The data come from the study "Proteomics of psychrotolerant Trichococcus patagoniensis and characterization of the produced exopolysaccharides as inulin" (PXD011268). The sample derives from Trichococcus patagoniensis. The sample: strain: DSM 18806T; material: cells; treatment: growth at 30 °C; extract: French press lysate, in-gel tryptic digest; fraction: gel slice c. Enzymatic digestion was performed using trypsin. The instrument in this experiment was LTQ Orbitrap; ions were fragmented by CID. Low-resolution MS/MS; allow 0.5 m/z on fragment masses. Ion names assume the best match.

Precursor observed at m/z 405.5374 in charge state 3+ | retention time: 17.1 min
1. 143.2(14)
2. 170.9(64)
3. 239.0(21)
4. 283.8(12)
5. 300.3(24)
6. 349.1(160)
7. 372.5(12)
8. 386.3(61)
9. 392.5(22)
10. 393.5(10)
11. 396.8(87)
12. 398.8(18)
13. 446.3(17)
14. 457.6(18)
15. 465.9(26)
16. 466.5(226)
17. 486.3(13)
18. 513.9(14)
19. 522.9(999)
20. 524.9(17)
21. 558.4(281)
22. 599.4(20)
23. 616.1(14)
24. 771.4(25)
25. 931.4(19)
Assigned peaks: [(300.3, "y5²⁺"), (239.0, "y6³⁺"), (771.4, "y7"), (386.3, "y7²⁺"), (931.4, "y8"), (466.5, "y8²⁺"), (522.9, "y9²⁺"), (558.4, "y10²⁺"), (170.9, "b2")]
Possible sequences:
  VAIC(cam)GDLSHSR: near certain, 99%
Molecular formula: C49H83N17O17S; Intensity explained: 78%; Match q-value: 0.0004; Protein: Aspartate carbamoyltransferase (pyrB, A0A2T5IL26); Organism: Trichococcus patagoniensis